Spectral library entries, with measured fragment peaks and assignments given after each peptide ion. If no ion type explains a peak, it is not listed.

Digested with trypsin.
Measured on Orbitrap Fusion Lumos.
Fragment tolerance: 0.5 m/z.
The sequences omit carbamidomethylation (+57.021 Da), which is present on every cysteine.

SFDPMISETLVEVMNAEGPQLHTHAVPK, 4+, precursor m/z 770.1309
peak_mz = 104.1; ab = 132; label = imm(M)
peak_mz = 120.2; ab = 179; label = imm(F)
peak_mz = 147.1; ab = 159; label = y1
peak_mz = 207.2; ab = 801; label = a2
peak_mz = 235.1; ab = 296; label = b2
peak_mz = 244.2; ab = 1000; label = y2
peak_mz = 343.2; ab = 172; label = y3
peak_mz = 350.1; ab = 270; label = b3
peak_mz = 429.2; ab = 126; label = b4-H2O
peak_mz = 447.2; ab = 87; label = b4
peak_mz = 544.3; ab = 100; label = y15+++
peak_mz = 551.2; ab = 96; label = y5
peak_mz = 578.2; ab = 126; label = b5
peak_mz = 657.4; ab = 238; label = y12++
peak_mz = 691.3; ab = 285; label = b6
peak_mz = 692.5; ab = 164; label = b6 isotope
peak_mz = 750.1; ab = 440; label = y14++
peak_mz = 772.4; ab = 110; label = y7-NH3
peak_mz = 789.5; ab = 115; label = y7
peak_mz = 815.6; ab = 396; label = y15++
peak_mz = 929.7; ab = 253; label = y17++
peak_mz = 979.1; ab = 227; label = y18++
peak_mz = 1127.6; ab = 86; label = y10
peak_mz = 1184.6; ab = 92; label = y11
Est. probability: 0.99

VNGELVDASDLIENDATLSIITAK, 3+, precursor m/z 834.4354
peak_mz = 147.3; ab = 330; label = y1
peak_mz = 319.2; ab = 711; label = y3
peak_mz = 400.3; ab = 310; label = b4
peak_mz = 432.2; ab = 448; label = y4
peak_mz = 496.2; ab = 412; label = b5-NH3
peak_mz = 513.3; ab = 673; label = b5
peak_mz = 545.3; ab = 503; label = y5
peak_mz = 612.4; ab = 324; label = b6
peak_mz = 632.4; ab = 776; label = y6
peak_mz = 678.3; ab = 300; label = b13++
peak_mz = 727.4; ab = 307; label = b7
peak_mz = 745.5; ab = 834; label = y7
peak_mz = 846.5; ab = 1000; label = y8
peak_mz = 917.6; ab = 548; label = y9
peak_mz = 1000.3; ab = 321; label = b10
peak_mz = 1032.6; ab = 342; label = y10
peak_mz = 1146.6; ab = 521; label = y11
Est. probability: 0.99

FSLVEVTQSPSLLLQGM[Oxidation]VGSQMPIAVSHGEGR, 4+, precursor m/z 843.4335
peak_mz = 175.2; ab = 364; label = y1
peak_mz = 330.2; ab = 327; label = b3-H2O
peak_mz = 418.3; ab = 233; label = y4
peak_mz = 555.4; ab = 201; label = y5
peak_mz = 576.3; ab = 244; label = b5
peak_mz = 642.4; ab = 644; label = y6
peak_mz = 657.4; ab = 215; label = b6-H2O or y19+++
peak_mz = 675.5; ab = 285; label = b6
peak_mz = 741.4; ab = 307; label = y7
peak_mz = 812.5; ab = 368; label = y8
peak_mz = 864.9; ab = 605; label = y17++
peak_mz = 928.9; ab = 291; label = y18++
peak_mz = 985.5; ab = 324; label = y19++
peak_mz = 1022.5; ab = 1000; label = y10
peak_mz = 1023.5; ab = 262; label = y10 isotope
peak_mz = 1046.6; ab = 950; label = y30+++
peak_mz = 1153.5; ab = 199; label = y11
Est. probability: 0.99